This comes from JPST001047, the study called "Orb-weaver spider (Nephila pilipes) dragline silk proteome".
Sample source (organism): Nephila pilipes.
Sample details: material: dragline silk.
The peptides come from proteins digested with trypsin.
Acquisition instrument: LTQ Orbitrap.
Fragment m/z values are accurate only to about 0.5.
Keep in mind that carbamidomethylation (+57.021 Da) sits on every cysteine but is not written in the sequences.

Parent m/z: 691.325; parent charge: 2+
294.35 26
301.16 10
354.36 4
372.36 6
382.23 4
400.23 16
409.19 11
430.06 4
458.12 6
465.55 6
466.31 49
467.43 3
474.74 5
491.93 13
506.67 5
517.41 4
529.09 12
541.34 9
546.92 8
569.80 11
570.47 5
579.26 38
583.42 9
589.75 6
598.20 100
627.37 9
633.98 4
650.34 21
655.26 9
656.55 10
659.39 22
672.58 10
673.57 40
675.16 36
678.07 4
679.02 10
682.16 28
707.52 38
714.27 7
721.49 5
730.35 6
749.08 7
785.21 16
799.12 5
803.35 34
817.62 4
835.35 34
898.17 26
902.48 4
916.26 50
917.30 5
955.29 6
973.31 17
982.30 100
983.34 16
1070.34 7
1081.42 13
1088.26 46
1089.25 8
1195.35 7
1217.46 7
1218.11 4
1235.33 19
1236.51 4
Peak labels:
m/z 294.35: y2 +FK
m/z 409.19: y3 +D
m/z 466.31: y4 +G
m/z 579.26: y5 +L
m/z 650.34: y6 +A
m/z 707.52: y7 +G
m/z 354.36: y7++
m/z 835.35: y8 +Q
m/z 982.30: y9 +M[Oxidation]
m/z 491.93: y9++
m/z 1081.42: y10 +V
m/z 541.34: y10++
m/z 569.80: y11++ +G
m/z 598.20: y12++ +G
m/z 633.98: y13++ +A
m/z 301.16: b4
m/z 400.23: b5 +V
m/z 546.92: b6 +M[Oxidation]
m/z 675.16: b7 +Q
m/z 803.35: b9 +GA
m/z 916.26: b10 +L
m/z 973.31: b11 +G
m/z 1088.26: b12 +D
m/z 1235.33: b13 +F
m/z 382.23: b5-H2O
m/z 529.09: b6-H2O
m/z 714.27: b8-H2O
m/z 785.21: b9-H2O
m/z 955.29: b11-H2O
m/z 1070.34: b12-H2O
m/z 1217.46: b13-H2O
m/z 682.16: p-H2O++
m/z 467.43: y4 isotope
m/z 917.30: b10 isotope
m/z 983.34: y9 isotope
m/z 1089.25: b12 isotope
m/z 1236.51: b13 isotope
Possible peptides:
#1 DAGGVM[Oxidation]QGALGDFK [99%]
Modifications: oxidation on M6; Chemical formula: C58H92N16O21S; Matched intensity: 78%; Backbone bonds with an ion: 13 of 13; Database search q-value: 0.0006; Protein: Spider silk-constituting element SpiCE-NMa1 (SpiCE-NMa1, A0A8X6R2I0); Position in protein: 58-71; Neutral mass: 1380.635 Da; Order taken from the database: none